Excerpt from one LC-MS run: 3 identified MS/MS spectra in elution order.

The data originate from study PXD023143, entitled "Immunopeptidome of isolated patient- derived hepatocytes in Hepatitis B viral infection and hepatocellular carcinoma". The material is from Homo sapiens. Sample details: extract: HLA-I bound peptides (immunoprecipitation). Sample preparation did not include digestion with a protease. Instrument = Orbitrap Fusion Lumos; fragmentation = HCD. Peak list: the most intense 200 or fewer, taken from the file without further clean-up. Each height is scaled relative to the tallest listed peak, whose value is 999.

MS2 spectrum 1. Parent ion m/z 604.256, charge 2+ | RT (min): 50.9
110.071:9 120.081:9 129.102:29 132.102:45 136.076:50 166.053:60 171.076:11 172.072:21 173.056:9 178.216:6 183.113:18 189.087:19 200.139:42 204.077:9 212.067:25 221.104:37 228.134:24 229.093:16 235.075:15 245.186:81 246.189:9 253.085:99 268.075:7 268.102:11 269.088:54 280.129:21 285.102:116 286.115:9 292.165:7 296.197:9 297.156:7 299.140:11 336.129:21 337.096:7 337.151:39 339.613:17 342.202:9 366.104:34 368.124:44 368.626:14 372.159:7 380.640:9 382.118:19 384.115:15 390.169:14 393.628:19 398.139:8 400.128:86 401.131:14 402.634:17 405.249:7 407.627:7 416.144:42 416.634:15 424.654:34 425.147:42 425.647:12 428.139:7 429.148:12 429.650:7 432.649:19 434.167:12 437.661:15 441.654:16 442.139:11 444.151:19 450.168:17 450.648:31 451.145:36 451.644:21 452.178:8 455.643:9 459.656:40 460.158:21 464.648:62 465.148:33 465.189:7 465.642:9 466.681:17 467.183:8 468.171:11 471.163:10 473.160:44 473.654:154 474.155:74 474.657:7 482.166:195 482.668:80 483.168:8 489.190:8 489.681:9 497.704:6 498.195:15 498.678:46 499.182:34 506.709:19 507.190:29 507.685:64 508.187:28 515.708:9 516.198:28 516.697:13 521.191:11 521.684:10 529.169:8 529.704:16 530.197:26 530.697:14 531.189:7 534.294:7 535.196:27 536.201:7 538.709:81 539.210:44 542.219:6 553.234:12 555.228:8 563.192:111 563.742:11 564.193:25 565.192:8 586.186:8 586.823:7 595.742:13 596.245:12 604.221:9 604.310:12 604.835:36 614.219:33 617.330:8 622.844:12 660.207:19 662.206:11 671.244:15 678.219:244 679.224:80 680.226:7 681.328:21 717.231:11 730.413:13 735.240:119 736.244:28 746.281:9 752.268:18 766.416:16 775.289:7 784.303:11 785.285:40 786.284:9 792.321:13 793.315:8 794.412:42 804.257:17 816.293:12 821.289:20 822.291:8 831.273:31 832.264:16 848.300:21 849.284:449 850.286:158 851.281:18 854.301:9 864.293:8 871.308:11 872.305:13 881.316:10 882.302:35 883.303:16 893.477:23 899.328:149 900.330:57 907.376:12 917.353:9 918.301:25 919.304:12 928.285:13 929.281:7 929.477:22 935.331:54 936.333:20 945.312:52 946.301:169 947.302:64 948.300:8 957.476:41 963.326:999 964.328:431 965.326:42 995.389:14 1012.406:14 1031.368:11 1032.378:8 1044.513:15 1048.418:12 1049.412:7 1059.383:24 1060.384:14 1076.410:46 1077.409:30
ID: M(ox)HDYDGNNLL (very strong, 99%)
Peak identities:
- imm H, 110.07
- y1, 132.10
- imm Y, 136.08
- int. GN, 172.07
- int. DG, 173.06
- int. NL-CO, 200.14
- b2-CH4SO, 221.10
- int. NL, 228.13
- int. NN, 229.09
- y2, 245.19
- y2 isotope, 246.19
- b2, 285.10
- int. GNN, 286.12
- b3-CH4SO, 336.13
- b5(2+), 339.61
- y3-NH3, 342.20
- b6(2+), 368.12
- b6(2+) isotope, 368.63
- b3-H2O, 382.12
- b3, 400.13
- b3 isotope, 401.13
- b7-H2O(2+), 416.14
- b7-NH3(2+), 416.63
- b7(2+), 425.15
- b7(2+) isotope, 425.65
- int. DYDG, 451.15
- b8-H2O(2+), 473.16
- b8-NH3(2+), 473.65
- b8-NH3(2+) isotope, 474.16
- b8-NH3(2+) 2nd isotope, 474.66
- b8(2+), 482.17
- b8(2+) isotope, 482.67
- b8(2+) 2nd isotope, 483.17
- b9-H2O(2+), 529.70
- b9-NH3(2+), 530.20
- b9-NH3(2+) isotope, 530.70
- a4, 535.20
- a4 isotope, 536.20
- b9(2+), 538.71
- b9(2+) isotope, 539.21
- b4, 563.19
- b4 isotope, 564.19
- b4 2nd isotope, 565.19
- p-NH3(2+), 595.74
- p-NH3(2+) isotope, 596.25
- b5-CH4SO, 614.22
- b5-H2O, 660.21
- b6-CH4SO, 671.24
- b5, 678.22
- b5 isotope, 679.22
- b5 2nd isotope, 680.23
- b6-H2O, 717.23
- b6, 735.24
- b6 isotope, 736.24
- b7-CH4SO, 785.29
- b7-CH4SO isotope, 786.28
- a7, 821.29
- a7 isotope, 822.29
- b7-H2O, 831.27
- b7-NH3, 832.26
- b7, 849.28
- b7 isotope, 850.29
- b8-CH4SO, 899.33
- b8-CH4SO isotope, 900.33
- a8, 935.33
- a8 isotope, 936.33
- b8-H2O, 945.31
- b8-NH3, 946.30
- b8-NH3 isotope, 947.30
- b8-NH3 2nd isotope, 948.30
- b8, 963.33
- b8 isotope, 964.33
- b8 2nd isotope, 965.33
- b9-CH4SO, 1012.41
- a9, 1048.42
- a9 isotope, 1049.41
- b9-NH3, 1059.38
- b9-NH3 isotope, 1060.38
- b9, 1076.41
- b9 isotope, 1077.41

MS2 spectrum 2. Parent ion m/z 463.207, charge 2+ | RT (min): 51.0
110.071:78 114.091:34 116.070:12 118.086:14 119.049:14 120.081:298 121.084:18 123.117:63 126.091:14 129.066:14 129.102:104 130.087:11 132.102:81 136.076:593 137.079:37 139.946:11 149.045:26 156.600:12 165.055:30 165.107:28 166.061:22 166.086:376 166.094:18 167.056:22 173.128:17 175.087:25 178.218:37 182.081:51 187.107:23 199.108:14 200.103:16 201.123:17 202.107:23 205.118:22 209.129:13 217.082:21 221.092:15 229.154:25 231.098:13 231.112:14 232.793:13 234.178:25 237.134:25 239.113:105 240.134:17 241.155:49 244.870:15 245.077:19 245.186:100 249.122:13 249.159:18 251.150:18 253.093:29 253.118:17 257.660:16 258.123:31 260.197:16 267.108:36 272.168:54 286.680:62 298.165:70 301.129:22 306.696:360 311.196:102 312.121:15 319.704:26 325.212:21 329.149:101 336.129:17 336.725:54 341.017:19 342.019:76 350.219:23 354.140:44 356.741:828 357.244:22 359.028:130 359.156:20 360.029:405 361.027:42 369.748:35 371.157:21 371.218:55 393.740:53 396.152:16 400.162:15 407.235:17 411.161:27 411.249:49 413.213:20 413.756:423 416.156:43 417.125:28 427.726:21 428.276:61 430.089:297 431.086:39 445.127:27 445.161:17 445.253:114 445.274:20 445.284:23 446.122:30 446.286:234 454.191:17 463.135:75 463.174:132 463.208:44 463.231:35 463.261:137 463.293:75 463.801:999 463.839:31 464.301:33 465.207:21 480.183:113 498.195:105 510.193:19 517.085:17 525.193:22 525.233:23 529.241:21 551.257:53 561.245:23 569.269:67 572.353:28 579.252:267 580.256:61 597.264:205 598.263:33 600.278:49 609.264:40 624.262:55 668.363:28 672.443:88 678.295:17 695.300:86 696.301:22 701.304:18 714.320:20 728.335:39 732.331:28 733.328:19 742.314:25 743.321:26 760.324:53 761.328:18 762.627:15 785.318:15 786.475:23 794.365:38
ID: THDGSVYF (very strong, 99%)
Peak identities:
- imm H, 110.07
- imm F, 120.08
- imm F isotope, 121.08
- imm Y, 136.08
- imm Y isotope, 137.08
- y1, 166.09
- b2, 239.11
- y2, 329.15
- b3-H2O, 336.13
- b3, 354.14
- int. DGSV, 359.16
- b4, 411.16
- p(2+), 463.21
- b5-H2O, 480.18
- b5, 498.20
- a6, 569.27
- b6-H2O, 579.25
- b6-H2O isotope, 580.26
- b6, 597.26
- b6 isotope, 598.26
- a7, 732.33
- a7 isotope, 733.33
- b7-H2O, 742.31
- b7, 760.32
- b7 isotope, 761.33

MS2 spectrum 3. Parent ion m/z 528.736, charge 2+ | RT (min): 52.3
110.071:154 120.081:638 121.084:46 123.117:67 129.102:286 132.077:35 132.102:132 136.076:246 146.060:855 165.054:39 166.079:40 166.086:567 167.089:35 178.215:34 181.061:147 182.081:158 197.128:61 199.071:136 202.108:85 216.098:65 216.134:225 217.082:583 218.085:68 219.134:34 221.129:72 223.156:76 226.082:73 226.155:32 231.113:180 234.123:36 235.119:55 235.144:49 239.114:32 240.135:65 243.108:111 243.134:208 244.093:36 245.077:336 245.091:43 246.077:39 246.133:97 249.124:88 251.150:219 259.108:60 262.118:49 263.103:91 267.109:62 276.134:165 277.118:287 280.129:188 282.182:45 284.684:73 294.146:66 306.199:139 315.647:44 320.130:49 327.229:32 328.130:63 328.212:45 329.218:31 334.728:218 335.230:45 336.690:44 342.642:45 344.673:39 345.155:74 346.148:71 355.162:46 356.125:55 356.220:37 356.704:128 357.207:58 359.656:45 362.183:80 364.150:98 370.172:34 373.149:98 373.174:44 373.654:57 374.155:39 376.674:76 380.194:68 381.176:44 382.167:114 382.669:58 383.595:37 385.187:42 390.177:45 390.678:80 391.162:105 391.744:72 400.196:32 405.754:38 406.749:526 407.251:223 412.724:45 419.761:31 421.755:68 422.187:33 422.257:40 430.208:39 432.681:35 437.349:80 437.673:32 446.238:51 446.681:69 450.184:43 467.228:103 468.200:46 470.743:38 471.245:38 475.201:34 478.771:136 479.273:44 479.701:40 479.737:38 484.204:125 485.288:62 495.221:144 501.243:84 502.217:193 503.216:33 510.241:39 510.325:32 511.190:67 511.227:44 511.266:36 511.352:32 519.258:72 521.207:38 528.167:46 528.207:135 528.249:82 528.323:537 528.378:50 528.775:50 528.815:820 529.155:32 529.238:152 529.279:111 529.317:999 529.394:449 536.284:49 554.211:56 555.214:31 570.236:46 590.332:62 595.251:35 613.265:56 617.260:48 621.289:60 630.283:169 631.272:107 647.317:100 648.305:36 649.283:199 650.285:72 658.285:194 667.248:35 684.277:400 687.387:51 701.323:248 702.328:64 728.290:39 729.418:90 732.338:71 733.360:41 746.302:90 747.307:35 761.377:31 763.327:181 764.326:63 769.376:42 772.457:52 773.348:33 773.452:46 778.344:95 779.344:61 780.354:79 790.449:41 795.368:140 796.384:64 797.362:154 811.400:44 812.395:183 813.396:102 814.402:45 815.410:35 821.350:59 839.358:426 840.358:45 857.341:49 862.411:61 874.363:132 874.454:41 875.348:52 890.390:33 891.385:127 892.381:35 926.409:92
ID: DEKEFNQF (very strong, 99%)
Peak identities:
- imm F, 120.08
- imm F isotope, 121.08
- y1, 166.09
- y1 isotope, 167.09
- a2, 217.08
- a2 isotope, 218.09
- b2, 245.08
- y2-H2O, 276.13
- y2-NH3, 277.12
- y2, 294.15
- b3-H2O, 355.16
- b3, 373.17
- b6(2+), 382.17
- b6(2+) isotope, 382.67
- y3-H2O, 390.18
- y3-NH3, 391.16
- b4-H2O, 484.20
- b4, 502.22
- b4 isotope, 503.22
- int. KEFN, 519.26
- a5, 621.29
- b5-H2O, 631.27
- b5, 649.28
- b5 isotope, 650.29
- b6-NH3, 746.30
- b6-NH3 isotope, 747.31
- b6, 763.33
- b6 isotope, 764.33
- y6-NH3, 795.37
- y6, 812.40
- y6 isotope, 813.40
- y6 2nd isotope, 814.40
- y6 3rd isotope, 815.41
- b7-NH3, 874.36
- b7, 891.39
- b7 isotope, 892.38